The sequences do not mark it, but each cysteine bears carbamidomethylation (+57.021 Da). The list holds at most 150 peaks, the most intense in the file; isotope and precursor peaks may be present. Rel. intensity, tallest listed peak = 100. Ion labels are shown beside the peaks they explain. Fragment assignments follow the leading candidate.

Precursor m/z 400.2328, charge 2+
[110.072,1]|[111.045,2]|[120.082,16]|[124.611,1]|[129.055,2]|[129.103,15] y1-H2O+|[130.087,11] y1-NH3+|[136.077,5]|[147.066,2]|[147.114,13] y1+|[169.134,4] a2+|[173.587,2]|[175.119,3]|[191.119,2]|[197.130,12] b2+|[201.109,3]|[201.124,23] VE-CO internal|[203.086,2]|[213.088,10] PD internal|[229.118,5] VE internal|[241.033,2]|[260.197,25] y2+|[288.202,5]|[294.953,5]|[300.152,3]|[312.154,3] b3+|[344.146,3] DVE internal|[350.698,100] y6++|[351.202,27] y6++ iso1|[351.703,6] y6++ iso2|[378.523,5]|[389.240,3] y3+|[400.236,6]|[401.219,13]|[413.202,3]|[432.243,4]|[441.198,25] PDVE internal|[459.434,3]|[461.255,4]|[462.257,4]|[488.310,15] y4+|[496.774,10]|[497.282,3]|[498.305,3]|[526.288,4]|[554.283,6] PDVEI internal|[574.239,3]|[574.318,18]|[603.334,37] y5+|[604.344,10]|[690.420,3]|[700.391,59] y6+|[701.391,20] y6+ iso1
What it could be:
- VPDVEIK 50%
- VPDVELK 50%
Mass alone cannot separate the I and L versions.
Precursor neutral mass: 798.451 Da

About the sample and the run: In terms of species, the sample is from Homo sapiens. Proteolysis: trypsin. Dissociation method: HCD.